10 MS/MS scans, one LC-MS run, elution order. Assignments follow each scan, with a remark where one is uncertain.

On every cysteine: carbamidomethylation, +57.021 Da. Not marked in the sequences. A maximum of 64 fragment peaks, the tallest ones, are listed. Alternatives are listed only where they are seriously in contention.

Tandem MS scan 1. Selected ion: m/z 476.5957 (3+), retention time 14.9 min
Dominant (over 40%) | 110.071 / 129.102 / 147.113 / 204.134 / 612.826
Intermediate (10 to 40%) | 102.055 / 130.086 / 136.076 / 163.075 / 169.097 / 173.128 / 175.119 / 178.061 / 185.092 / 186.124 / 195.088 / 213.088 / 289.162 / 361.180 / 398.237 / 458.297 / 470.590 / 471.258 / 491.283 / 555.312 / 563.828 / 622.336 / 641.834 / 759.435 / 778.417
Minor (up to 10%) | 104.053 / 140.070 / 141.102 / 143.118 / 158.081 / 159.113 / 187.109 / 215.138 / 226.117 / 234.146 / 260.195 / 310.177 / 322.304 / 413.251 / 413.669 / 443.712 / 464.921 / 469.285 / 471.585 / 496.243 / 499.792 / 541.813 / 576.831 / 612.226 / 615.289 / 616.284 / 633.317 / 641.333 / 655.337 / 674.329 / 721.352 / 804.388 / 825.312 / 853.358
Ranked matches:
1. RSRPLNAVSQDGK [80%]
Neutral mass: 1426.765 Da
Assignments: 147.113 is y1; 204.134 is y2; 633.317 is y6; 398.237 is b7++; 491.283 is b9++; 555.312 is b10++; 612.826 is b11++; 641.333 is b12++; 129.102 is y1-H2O; 130.086 is y1-NH3; 186.124 is y2-H2O; 187.109 is y2-NH3; 470.590 is p-H2O+++; 641.834 is b12++ 13C

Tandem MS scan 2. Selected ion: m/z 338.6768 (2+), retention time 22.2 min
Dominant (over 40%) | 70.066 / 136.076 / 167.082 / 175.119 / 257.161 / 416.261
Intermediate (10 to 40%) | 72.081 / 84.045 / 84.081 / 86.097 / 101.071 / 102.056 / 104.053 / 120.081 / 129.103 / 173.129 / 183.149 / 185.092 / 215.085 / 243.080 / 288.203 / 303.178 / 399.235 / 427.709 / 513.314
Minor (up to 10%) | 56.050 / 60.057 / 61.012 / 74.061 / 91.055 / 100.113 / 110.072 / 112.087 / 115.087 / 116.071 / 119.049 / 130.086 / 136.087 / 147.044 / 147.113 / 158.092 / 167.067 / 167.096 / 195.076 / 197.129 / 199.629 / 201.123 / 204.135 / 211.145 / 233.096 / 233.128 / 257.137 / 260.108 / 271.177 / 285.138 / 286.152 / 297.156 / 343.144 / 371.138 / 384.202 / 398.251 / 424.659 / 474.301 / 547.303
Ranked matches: unknown
Neutral mass: 675.339 Da

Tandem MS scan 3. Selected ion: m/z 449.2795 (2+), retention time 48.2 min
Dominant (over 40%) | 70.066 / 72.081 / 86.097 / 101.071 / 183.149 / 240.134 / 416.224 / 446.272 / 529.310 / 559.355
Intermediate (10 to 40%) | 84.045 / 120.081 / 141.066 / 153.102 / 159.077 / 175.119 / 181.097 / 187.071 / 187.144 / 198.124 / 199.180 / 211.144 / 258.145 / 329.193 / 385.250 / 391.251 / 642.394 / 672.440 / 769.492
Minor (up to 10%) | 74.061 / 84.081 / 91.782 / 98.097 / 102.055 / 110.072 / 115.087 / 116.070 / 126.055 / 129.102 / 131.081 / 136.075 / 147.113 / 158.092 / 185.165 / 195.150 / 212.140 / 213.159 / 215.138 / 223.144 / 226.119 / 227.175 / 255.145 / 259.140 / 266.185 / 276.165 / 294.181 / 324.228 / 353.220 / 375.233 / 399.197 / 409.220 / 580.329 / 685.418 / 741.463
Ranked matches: no reliable match
Neutral mass: 896.544 Da
Some peaks fit a peptide that may have been co-isolated: GTVLLSGPR (2+, m/z 450.27): 159.077 is b2; 175.119 is y1; 258.145 is b3; 329.193 is y3; 416.224 is y4; 529.310 is y5; 642.394 is y6; 741.463 is y7

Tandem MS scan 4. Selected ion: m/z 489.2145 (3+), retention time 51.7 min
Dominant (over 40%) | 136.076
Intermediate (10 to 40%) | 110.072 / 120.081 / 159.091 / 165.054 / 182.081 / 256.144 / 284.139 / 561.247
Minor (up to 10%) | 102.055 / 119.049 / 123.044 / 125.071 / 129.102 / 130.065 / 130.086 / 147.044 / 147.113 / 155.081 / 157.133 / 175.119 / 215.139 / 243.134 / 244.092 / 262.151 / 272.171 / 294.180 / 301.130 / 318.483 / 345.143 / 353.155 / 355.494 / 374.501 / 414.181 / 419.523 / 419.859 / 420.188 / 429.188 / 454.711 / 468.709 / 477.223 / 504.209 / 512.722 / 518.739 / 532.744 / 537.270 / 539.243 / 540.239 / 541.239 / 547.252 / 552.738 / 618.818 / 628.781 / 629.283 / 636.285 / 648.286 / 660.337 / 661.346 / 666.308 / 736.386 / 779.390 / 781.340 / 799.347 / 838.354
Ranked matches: no reliable match
Neutral mass: 1464.622 Da

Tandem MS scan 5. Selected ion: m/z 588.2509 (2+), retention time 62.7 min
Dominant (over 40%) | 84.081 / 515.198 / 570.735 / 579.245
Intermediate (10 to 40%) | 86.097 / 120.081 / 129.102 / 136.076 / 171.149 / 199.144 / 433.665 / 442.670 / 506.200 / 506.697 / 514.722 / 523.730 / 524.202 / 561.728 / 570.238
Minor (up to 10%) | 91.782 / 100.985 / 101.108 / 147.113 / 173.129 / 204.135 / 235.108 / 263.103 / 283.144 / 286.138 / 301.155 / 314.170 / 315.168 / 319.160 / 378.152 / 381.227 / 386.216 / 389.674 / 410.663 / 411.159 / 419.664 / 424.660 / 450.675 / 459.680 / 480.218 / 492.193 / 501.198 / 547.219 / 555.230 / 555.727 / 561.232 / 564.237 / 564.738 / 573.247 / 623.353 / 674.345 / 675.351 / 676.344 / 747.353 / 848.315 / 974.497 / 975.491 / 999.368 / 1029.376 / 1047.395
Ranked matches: none found
Neutral mass: 1174.487 Da

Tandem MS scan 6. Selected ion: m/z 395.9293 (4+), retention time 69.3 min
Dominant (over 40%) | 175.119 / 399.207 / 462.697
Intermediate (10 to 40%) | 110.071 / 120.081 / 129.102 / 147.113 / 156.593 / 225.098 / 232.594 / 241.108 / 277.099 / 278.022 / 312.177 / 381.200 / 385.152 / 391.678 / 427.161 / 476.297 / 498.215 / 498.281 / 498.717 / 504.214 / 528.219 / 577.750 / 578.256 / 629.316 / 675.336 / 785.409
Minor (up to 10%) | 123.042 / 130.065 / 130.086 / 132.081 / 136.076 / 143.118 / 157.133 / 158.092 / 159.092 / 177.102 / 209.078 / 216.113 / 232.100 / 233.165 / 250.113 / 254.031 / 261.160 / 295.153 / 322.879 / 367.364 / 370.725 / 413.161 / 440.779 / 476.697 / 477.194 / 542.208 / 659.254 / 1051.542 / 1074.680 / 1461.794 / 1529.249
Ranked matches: none found
Neutral mass: 1579.688 Da

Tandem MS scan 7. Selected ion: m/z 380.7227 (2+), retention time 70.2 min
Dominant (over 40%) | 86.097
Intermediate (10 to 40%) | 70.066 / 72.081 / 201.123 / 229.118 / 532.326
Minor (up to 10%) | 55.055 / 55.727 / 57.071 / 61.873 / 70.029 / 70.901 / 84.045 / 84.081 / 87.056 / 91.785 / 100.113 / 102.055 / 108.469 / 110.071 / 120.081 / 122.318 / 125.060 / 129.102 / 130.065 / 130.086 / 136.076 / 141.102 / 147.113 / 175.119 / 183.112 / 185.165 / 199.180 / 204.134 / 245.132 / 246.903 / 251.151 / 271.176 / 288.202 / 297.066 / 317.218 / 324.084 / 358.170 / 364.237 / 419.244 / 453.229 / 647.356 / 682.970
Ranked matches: no reliable match
Neutral mass: 759.431 Da

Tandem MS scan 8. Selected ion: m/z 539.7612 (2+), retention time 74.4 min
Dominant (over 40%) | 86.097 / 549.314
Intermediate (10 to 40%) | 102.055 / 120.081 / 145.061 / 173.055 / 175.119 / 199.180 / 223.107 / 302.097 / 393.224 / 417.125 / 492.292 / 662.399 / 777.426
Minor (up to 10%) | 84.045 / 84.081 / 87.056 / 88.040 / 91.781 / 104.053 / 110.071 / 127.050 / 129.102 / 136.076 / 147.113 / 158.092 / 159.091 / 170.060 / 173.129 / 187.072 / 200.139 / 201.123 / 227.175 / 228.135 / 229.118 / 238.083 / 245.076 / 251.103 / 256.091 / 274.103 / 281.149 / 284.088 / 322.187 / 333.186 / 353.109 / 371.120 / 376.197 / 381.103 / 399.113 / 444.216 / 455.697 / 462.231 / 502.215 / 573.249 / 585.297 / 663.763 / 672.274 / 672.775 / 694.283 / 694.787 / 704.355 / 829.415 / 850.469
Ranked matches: unassigned
Neutral mass: 1077.508 Da

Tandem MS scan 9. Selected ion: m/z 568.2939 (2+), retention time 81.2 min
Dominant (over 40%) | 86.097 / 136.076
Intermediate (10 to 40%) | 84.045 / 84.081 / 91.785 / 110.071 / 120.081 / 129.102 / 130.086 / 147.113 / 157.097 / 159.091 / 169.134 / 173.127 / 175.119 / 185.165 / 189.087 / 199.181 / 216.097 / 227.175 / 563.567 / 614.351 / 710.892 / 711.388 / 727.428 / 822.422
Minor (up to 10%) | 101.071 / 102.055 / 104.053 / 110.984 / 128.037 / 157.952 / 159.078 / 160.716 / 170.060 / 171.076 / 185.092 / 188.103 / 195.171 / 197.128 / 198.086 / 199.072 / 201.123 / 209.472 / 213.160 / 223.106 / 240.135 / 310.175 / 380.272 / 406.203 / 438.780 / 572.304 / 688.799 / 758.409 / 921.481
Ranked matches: unassigned
Neutral mass: 1134.573 Da

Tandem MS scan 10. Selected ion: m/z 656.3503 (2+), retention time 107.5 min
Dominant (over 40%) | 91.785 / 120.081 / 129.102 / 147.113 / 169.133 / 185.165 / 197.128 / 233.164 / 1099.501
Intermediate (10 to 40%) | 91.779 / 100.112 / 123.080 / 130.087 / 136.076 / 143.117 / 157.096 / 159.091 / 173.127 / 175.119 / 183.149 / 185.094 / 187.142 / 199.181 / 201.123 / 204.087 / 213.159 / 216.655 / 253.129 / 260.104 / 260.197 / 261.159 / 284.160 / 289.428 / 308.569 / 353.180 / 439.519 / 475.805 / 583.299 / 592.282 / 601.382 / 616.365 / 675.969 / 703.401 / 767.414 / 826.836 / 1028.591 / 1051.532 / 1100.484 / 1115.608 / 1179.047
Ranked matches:
1. LFSNFSGADLLK [85%]
Monoisotopic mass: 1310.6871 Da; Matched intensity: 30%; Bonds covered: 5 of 11; Neutral mass: 1310.686 Da; Residues whose order the peaks leave open: L1-F2, S3-F5, G7-L10
Assignments: 147.113 is y1; 260.197 is y2; 616.365 is y6; 703.401 is y7; 1051.532 is y10; 261.159 is b2; 129.102 is y1-H2O; 130.087 is y1-NH3; 592.282 is b5-NH3; 233.164 is a2; 120.081 is immonium F

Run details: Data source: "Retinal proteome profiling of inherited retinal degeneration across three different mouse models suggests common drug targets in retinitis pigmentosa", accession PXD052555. organism=Mus musculus. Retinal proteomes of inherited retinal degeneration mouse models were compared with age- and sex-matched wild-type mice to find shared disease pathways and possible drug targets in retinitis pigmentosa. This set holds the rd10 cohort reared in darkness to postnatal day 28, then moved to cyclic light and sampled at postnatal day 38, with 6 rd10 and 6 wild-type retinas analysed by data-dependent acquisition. Experimental condition: material: retina; genotype: wild type; health: healthy; time: postnatal day 38; setting: dark rearing to postnatal day 28, then cyclic light rearing for 9 days; sex: female. Proteolysis: trypsin. Spectra were acquired by HCD fragmentation; the instrument was Q Exactive.